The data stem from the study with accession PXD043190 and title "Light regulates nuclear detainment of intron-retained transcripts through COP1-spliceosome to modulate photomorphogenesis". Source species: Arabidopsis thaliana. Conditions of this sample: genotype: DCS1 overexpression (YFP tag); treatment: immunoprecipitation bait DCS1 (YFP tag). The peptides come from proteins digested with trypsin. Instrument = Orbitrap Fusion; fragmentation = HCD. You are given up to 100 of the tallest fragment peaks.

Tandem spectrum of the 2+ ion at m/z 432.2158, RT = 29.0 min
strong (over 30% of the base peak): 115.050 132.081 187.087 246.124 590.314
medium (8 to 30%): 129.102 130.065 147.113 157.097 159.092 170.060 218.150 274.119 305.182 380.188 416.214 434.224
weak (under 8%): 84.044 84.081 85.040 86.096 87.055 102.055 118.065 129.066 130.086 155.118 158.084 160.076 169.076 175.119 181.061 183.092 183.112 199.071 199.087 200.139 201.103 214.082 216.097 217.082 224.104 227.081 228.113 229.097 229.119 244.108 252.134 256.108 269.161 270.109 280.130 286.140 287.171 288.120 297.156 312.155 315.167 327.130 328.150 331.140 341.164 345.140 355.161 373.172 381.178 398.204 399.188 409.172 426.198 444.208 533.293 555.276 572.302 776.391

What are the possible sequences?
SWGVESAK (high, 99%)

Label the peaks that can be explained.
ion	m/z
immonium E-H2O	84.044
immonium K-NH3	84.081
immonium E	102.055
y1-H2O	129.102
y1-NH3	130.086
y1	147.113
int GV	157.097
immonium W	159.092
int ES-H2O	199.071
y2-H2O	200.139
int ES	217.082
y2	218.150
int VE	229.119
int WG	244.108
a2	246.124
b2-H2O	256.108
int ESA-H2O	270.109
b2	274.119
int GVE	286.140
y3-H2O	287.171
int ESA	288.120
y3	305.182
b3	331.140
int GVES	373.172
y7-NH3++	380.188
y4-H2O	416.214
y4	434.224
y5	533.293
y6-H2O	572.302
y6	590.314
y7	776.391

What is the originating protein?
Rhodanese-like domain-containing protein 4, chloroplastic (STR4, Q9M158), residues 129 to 136 (shared; other genes: 4).

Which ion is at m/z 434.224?
m/z 434.224 corresponds to y4, i.e. the last 4 residues (ESAK), charge 1+.

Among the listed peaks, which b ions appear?
b2 and b3.